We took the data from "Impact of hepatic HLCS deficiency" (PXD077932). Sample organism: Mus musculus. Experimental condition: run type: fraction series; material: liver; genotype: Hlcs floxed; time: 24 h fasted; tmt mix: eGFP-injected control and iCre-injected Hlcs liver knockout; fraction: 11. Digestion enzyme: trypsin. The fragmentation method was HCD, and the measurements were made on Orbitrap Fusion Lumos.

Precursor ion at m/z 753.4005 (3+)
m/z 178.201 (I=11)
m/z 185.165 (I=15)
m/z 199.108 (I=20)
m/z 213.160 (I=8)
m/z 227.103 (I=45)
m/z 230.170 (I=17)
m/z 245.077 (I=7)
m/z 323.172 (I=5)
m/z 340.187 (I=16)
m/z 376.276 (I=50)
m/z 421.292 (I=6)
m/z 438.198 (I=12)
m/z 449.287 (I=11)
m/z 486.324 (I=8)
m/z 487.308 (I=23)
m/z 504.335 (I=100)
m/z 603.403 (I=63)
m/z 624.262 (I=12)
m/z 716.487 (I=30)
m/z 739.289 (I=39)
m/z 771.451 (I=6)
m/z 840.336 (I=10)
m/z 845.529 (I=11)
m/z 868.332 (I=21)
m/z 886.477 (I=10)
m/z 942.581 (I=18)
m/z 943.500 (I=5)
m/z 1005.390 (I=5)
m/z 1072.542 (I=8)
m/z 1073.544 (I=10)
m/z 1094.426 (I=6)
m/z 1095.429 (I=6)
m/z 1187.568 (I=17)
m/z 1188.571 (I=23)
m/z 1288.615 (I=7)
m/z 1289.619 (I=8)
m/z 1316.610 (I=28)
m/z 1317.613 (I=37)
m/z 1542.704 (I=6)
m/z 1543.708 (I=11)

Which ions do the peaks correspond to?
{"a2": 185.165, "internal EP-CO": 199.108, "b2": 213.160, "internal EP": 227.103, "intact tag": 230.170, "internal ED": 245.077, "internal PPQ": 323.172, "internal PEL": 340.187, "y1": 376.276, "a4": 421.292, "internal PPQD": 438.198, "b4": 449.287, "y2-H2O": 486.324, "y2-NH3": 487.308, "y2": 504.335, "y3": 603.403, "internal PPQDGE": 624.262, "y4": 716.487, "b7": 771.451, "y5": 845.529, "b8": 886.477, "y6": 942.581, "b9": 943.500, "b10": 1072.542, "b10 M+1": 1073.544, "b11": 1187.568, "b11 M+1": 1188.571, "a12": 1288.615, "a12 M+1": 1289.619, "b12": 1316.610, "b12 M+1": 1317.613, "b14": 1542.704}

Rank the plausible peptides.
VLVHPPQDGEDEPELVQK(tmt), very strong

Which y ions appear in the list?
y1, y2, y3, y4, y5 and y6.

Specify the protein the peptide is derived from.
ATP-dependent Clp protease proteolytic subunit, mitochondrial (Clpp, O88696), residues 240 to 257.